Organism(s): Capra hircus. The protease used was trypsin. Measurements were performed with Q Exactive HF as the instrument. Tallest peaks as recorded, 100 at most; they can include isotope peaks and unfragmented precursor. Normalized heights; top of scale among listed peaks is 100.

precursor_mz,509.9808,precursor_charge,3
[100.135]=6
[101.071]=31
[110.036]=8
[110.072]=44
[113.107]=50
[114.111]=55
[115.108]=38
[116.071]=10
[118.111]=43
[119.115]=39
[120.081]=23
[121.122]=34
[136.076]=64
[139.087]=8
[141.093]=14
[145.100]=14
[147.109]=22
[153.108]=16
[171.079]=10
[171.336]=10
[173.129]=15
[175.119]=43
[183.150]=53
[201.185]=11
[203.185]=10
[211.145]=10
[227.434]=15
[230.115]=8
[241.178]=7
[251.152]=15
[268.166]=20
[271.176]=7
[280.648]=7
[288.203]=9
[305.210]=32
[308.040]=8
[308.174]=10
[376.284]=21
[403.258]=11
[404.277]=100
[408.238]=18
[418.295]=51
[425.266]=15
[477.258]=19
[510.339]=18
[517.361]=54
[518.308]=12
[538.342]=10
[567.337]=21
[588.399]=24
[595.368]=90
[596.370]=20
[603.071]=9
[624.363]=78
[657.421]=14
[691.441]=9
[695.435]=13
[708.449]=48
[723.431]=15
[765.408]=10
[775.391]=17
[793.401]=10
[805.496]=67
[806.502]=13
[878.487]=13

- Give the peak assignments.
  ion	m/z
H immonium	110.072
reporter	113.107
reporter	114.111
reporter	115.108
reporter	118.111
reporter	119.115
reporter	121.122
Y immonium	136.076
y1	175.119
internal PL-CO	183.150
internal PL	211.145
internal IH	251.152
internal PLG	268.166
y2-NH3	271.176
y2	288.203
intact tag	305.210
a1	376.284
y7²⁺	403.258
b1	404.277
y3-NH3	408.238
y3	425.266
internal PLGIH	518.308
y4	538.342
b2	567.337
y5	595.368
y5 isotope	596.370
b3	624.363
a4	695.435
y6	708.449
b4	723.431
y7	805.496
y7 isotope	806.502

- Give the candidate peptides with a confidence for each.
  (+304.21)-VYGVPLGIHLR [0.99]

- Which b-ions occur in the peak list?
  b1, b2, b3 and b4.

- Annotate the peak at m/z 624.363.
  m/z 624.363 is assigned as b3, that is, the first 3 residues (VYG), charge 1+.